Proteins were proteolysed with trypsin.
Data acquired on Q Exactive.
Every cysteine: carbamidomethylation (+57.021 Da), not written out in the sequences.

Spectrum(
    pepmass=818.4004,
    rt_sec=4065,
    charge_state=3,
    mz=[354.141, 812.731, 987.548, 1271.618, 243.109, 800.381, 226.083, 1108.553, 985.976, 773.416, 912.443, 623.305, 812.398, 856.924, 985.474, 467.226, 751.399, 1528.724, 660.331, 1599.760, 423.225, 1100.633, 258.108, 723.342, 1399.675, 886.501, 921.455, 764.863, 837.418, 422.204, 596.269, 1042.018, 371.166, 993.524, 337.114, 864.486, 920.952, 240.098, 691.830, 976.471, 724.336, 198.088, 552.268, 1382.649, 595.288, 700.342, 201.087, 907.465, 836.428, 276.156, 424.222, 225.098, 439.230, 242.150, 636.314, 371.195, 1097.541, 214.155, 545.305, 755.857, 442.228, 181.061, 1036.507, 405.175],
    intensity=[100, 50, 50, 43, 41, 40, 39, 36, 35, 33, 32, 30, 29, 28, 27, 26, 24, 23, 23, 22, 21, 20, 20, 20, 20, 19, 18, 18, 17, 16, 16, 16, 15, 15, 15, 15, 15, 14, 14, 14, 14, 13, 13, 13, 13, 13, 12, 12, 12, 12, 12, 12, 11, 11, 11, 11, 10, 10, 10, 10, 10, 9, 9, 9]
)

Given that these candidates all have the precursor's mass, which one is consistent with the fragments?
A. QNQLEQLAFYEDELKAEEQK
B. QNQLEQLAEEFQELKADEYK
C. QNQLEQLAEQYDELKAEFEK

Option: C; peptide: QNQLEQLAEQYDELKAEFEK.

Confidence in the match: near certain, 99%
Fragment ions:
* 354.141 = b3-NH3
* 812.731 = precursor-NH3³⁺
* 1271.618 = y10
* 243.109 = b2
* 800.381 = y13²⁺
* 226.083 = b2-NH3
* 1108.553 = y9
* 985.976 = y16²⁺ M+1
* 912.443 = y15-NH3²⁺
* 623.305 = y5
* 812.398 = precursor-H2O³⁺
* 856.924 = y14²⁺
* 985.474 = y16²⁺
* 467.226 = b4-NH3
* 751.399 = y6
* 1528.724 = y12
* 1599.760 = y13
* 423.225 = y3
* 258.108 = internal EQ
* 723.342 = b6-H2O
* 1399.675 = y11
* 921.455 = y15²⁺ M+1
* 764.863 = y12²⁺
* 837.418 = b7-NH3
* 596.269 = b5-NH3
* 1042.018 = y17²⁺
* 371.166 = b3
* 993.524 = y8
* 864.486 = y7
* 920.952 = y15²⁺
* 240.098 = internal EQ-H2O
* 691.830 = y11-NH3²⁺
* 724.336 = b6-H2O M+1
* 552.268 = y4
* 1382.649 = y11-NH3
* 595.288 = b5-H2O
* 700.342 = y11²⁺
* 201.087 = internal AE
* 907.465 = b8-H2O
* 836.428 = b7-H2O
* 276.156 = y2
* 424.222 = y3 M+1
* 225.098 = b2-H2O
* 242.150 = internal QL
* 636.314 = y10²⁺
* 371.195 = internal QLE
* 1097.541 = y18-NH3²⁺
* 214.155 = internal QL-CO
* 755.857 = y12-H2O²⁺
* 442.228 = internal EQLA
* 1036.507 = b9-H2O